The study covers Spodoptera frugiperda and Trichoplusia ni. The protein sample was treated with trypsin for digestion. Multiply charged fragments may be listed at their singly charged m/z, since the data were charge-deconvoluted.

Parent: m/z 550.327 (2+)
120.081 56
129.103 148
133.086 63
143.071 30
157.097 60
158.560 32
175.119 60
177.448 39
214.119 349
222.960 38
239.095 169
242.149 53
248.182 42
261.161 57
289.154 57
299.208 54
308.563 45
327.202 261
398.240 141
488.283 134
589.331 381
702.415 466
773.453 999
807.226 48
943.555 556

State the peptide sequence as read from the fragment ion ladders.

The 2+ precursor ion, m/z 550.327, has neutral mass 1098.639 Da.

y ladder, starting at 19.018 for water plus a proton, read from the C-terminus:
y1 175.119: +156.101 = R
y 488.283: +313.164 = a gap of unknown composition
y 589.331: +101.048 = T
y 702.415: +113.084 = L/I
y 773.453: +71.038 = A
y 943.555: +170.102 = a gap, perhaps A + V, or G + L/I
Subtracting the last y ion from MH+: 156.09 = a gap, perhaps R, or G + V

With a proton (1.007) as the starting point, the b ladder from the N-terminus reads:
b 157.097: +156.090 = a gap, perhaps R, or G + V
b 214.119: +57.022 = G
b 327.202: +113.083 = L/I
b 398.240: +71.038 = A

What the steps support is [gap 156.090]GLALT[gap 313.164]R; they leave the rest open. Read L as L or I.

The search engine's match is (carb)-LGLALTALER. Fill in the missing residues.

(carb)-L accounts for the 156.090 gap (calc. 156.090).
ALE accounts for the 313.164 gap (calc. 313.164).
The whole peptide comes to 1098.640 Da, against 1098.639 measured.

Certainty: highly likely, 90%
Interpreted peaks: 175.12 = y1, 488.28 = y4, 589.33 = y5, 702.42 = y6, 773.45 = y7, 943.56 = y9, 157.10 = b1, 214.12 = b2, 327.20 = b3, 398.24 = b4, 129.10 = a1, 299.21 = a3, 242.15 = int GLA